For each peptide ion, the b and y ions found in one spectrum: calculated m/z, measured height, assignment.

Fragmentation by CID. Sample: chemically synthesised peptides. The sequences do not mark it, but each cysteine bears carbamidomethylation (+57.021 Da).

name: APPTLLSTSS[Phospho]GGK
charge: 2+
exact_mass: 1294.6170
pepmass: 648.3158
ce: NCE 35
masses: [204.134, 261.156, 266.150, 367.198, 408.679, 428.154, 465.221, 480.282, 515.186, 564.271, 593.366, 612.797, 616.234, 680.398, 703.266, 781.445, 816.350, 868.477, 929.434, 1030.482, 1035.476, 1092.497, 1127.534, 1149.519]
heights: [20, 40, 40, 120, 40, 40, 20, 590, 390, 690, 830, 790, 700, 160, 670, 80, 580, 140, 180, 160, 90, 10, 1000, 100]
assignment: ["y2", "y3", "b3", "b4", "y8++", "y4", "y9++", "b5", "y5", "y11++", "b6", "y12++", "y6", "b7", "y7", "b8", "y8", "b9", "y9", "y10", "b10", "b11", "y11", "b12"]

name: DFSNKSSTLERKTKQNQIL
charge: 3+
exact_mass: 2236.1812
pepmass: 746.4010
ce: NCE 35
masses: [263.103, 564.846, 615.346, 629.367, 633.310, 679.305, 685.909, 697.357, 779.949, 811.928, 823.465, 844.489, 867.384, 875.958, 887.513, 932.979, 944.534, 972.584, 980.468, 988.050, 997.008]
heights: [29, 118, 88, 29, 59, 29, 59, 1000, 59, 118, 647, 29, 118, 59, 206, 59, 176, 29, 59, 412, 147]
assignment: ["b2", "y9++", "y5", "y10++", "b11++", "b6", "y11++", "b12++", "y13++", "b14++", "y14++", "y7", "b8", "b15++", "y15++", "b16++", "y16++", "y8", "b9", "y17++", "b17++"]

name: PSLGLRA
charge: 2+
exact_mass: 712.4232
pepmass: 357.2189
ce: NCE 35
masses: [185.092, 246.156, 265.176, 298.176, 312.695, 416.262, 468.282, 529.346, 616.378]
heights: [370, 20, 20, 160, 160, 650, 20, 1000, 530]
assignment: ["b2", "y2", "y5++", "b3", "b6++", "y4", "b5", "y5", "y6"]

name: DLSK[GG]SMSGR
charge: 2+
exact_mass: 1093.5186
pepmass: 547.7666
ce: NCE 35
masses: [175.119, 229.118, 232.140, 316.150, 319.172, 390.195, 433.711, 450.213, 460.711, 490.253, 537.245, 558.288, 645.320, 776.361, 779.383, 863.393, 866.415, 920.414]
heights: [10, 70, 80, 50, 210, 100, 1000, 180, 10, 590, 510, 70, 50, 70, 160, 50, 240, 10]
assignment: ["y1", "b2", "y2", "b3", "y3", "y6++", "y7++", "y4", "b8++", "y8++", "y5", "b4", "b5", "b6", "y6", "b7", "y7", "b8"]

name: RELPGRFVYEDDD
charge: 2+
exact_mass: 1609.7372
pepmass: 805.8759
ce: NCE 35
masses: [286.151, 355.209, 399.235, 478.277, 553.309, 559.809, 624.330, 656.205, 681.844, 709.410, 739.357, 1212.517, 1325.601, 1454.643]
heights: [30, 20, 30, 30, 10, 50, 130, 20, 1000, 30, 710, 50, 50, 20]
assignment: ["b2", "b6++", "b3", "b8++", "b5", "b9++", "b10++", "y5", "b11++", "b6", "b12++", "y10", "y11", "y12"]

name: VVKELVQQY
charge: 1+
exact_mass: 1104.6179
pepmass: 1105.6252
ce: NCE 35
masses: [438.198, 456.282, 537.267, 569.366, 650.351, 668.434, 779.393, 796.493, 907.488, 924.551, 1006.557]
heights: [80, 70, 30, 190, 150, 610, 210, 460, 600, 1000, 20]
assignment: ["y3", "b4", "y4", "b5", "y5", "b6", "y6", "b7", "y7", "b8", "y8"]

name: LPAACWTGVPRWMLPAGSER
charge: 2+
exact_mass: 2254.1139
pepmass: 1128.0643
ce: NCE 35
masses: [353.218, 391.194, 448.215, 513.249, 519.252, 601.809, 616.305, 650.335, 698.353, 699.328, 699.869, 728.380, 729.389, 778.904, 800.376, 820.415, 857.397, 860.429, 868.942, 871.943, 904.460, 932.971, 951.959, 956.466, 976.487, 987.477, 1022.996, 1046.509, 1053.519, 1071.522, 1202.610, 1209.620, 1299.663, 1395.699, 1398.731, 1455.753, 1526.740, 1556.800, 1639.824, 1742.880, 1807.913, 1951.967]
heights: [43, 43, 65, 130, 65, 43, 587, 87, 109, 65, 87, 65, 283, 87, 87, 43, 370, 304, 87, 326, 43, 43, 174, 304, 65, 413, 1000, 609, 261, 370, 22, 283, 348, 304, 65, 43, 304, 43, 457, 22, 43, 22]
assignment: ["b4", "y3", "y4", "b5", "y5", "y10++", "y6", "y11++", "b12++", "b6", "y12++", "y13++", "y7", "y14++", "b7", "b14++", "b8", "y8", "b15++", "y15++", "b16++", "b17++", "y16++", "b9", "b18++", "y17++", "y18++", "y9", "b10", "y19++", "y10", "b11", "y11", "b12", "y12", "y13", "b13", "y14", "b14", "y15", "b16", "b18"]

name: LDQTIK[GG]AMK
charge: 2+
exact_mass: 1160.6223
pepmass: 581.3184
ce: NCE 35
masses: [229.118, 278.153, 349.190, 352.710, 357.177, 442.745, 458.225, 467.263, 508.266, 524.776, 571.309, 591.328, 704.412, 805.460, 813.446, 884.484, 933.519, 1015.524, 1048.546]
heights: [80, 120, 320, 10, 120, 40, 1000, 330, 40, 350, 210, 700, 340, 380, 200, 100, 170, 270, 50]
assignment: ["b2", "y2", "y3", "y5++", "b3", "b7++", "b4", "y7++", "b8++", "y8++", "b5", "y4", "y5", "y6", "b6", "b7", "y7", "b8", "y8"]

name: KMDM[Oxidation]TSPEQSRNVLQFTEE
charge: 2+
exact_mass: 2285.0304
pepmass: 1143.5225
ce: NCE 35
masses: [375.170, 522.205, 525.219, 532.723, 568.291, 576.239, 623.253, 653.278, 654.290, 675.836, 710.285, 711.311, 740.357, 760.845, 766.362, 807.338, 817.387, 832.400, 865.430, 881.417, 882.924, 936.380, 954.951, 956.441, 979.473, 1005.475, 1013.955, 1064.439, 1069.996, 1079.475, 1135.574, 1222.606, 1307.572, 1350.665, 1479.707, 1520.683, 1576.760, 1633.767, 1663.792, 1761.826, 1764.840, 1911.875]
heights: [105, 39, 26, 26, 92, 26, 197, 79, 13, 13, 92, 53, 66, 79, 145, 132, 79, 26, 118, 421, 329, 79, 263, 105, 158, 474, 105, 79, 658, 1000, 105, 118, 66, 66, 26, 224, 474, 224, 184, 66, 53, 132]
assignment: ["b3", "b4", "y4", "b9++", "y9++", "b10++", "b5", "y5", "b11++", "y11++", "b6", "b12++", "y12++", "b13++", "y6", "b7", "b14++", "y14++", "y7", "b15++", "y15++", "b8", "b16++", "y16++", "y8", "b17++", "y17++", "b9", "b18++", "y18++", "y9", "y10", "b11", "y11", "y12", "b13", "y13", "b14", "y14", "b15", "y15", "y16"]

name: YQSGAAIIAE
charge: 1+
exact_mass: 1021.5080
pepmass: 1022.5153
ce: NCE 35
masses: [332.182, 379.161, 445.266, 507.220, 516.303, 578.257, 644.361, 691.341, 731.393, 804.425, 859.452, 875.462]
heights: [20, 20, 40, 20, 20, 100, 60, 650, 110, 1000, 20, 690]
assignment: ["y3", "b3", "y4", "b5", "y5", "b6", "y7", "b7", "y8", "b8", "y9", "b9"]

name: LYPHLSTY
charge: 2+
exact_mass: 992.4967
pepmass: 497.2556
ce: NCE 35
masses: [182.081, 277.155, 283.129, 359.182, 370.161, 406.719, 440.714, 483.245, 511.266, 624.350, 711.382, 717.357, 812.430, 880.420]
heights: [50, 280, 40, 20, 10, 10, 10, 40, 20, 40, 40, 1000, 80, 20]
assignment: ["y1", "b2", "y2", "y6++", "y3", "b7++", "y7++", "y4", "b4", "b5", "b6", "y6", "b7", "y7"]

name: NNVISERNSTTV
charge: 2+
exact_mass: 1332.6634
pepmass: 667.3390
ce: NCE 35
masses: [219.134, 229.093, 320.182, 328.162, 407.214, 441.246, 447.220, 464.236, 503.762, 507.752, 521.257, 528.278, 553.296, 558.276, 608.799, 610.318, 677.358, 806.400, 813.421, 893.432, 927.464, 1006.516, 1014.496, 1105.585, 1115.544]
heights: [150, 230, 50, 900, 40, 200, 10, 30, 80, 80, 150, 120, 130, 220, 420, 110, 170, 220, 130, 840, 110, 1000, 240, 250, 450]
assignment: ["y2", "b2", "y3", "b3", "y4", "b4", "y8++", "b8++", "y9++", "b9++", "y5", "b5", "y10++", "b10++", "b11++", "y11++", "y6", "y7", "b7", "y8", "b8", "y9", "b9", "y10", "b10"]

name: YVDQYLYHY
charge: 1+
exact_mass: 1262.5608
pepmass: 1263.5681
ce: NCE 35
masses: [378.166, 482.203, 506.225, 595.287, 669.288, 758.351, 782.372, 886.409, 945.435, 1001.436, 1082.494, 1100.505]
heights: [20, 130, 30, 110, 60, 60, 120, 140, 200, 120, 1000, 120]
assignment: ["b3", "y3", "b4", "y4", "b5", "y5", "b6", "y6", "b7", "y7", "b8", "y8"]

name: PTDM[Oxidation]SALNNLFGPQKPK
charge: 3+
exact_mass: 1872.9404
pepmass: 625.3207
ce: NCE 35
masses: [186.634, 199.108, 244.166, 250.663, 299.190, 314.135, 327.700, 372.261, 401.235, 457.777, 461.170, 500.319, 514.798, 548.202, 571.819, 597.372, 619.239, 628.362, 654.393, 663.880, 707.396, 732.323, 780.914, 801.462, 815.898, 838.427, 846.366, 864.425, 888.951, 914.546, 960.409, 1028.589, 1073.493, 1142.632, 1220.562]
heights: [10, 50, 150, 20, 50, 60, 120, 140, 250, 80, 100, 140, 170, 180, 230, 870, 160, 20, 720, 150, 170, 230, 200, 1000, 580, 870, 260, 140, 310, 70, 270, 40, 80, 20, 30]
assignment: ["y3++", "b2", "y2", "y4++", "y5++", "b3", "y6++", "y3", "y7++", "y8++", "b4", "y4", "y9++", "b5", "y10++", "y5", "b6", "y11++", "y6", "y12++", "y13++", "b7", "y14++", "y7", "b15++", "y15++", "b8", "b16++", "y16++", "y8", "b9", "y9", "b10", "y10", "b11"]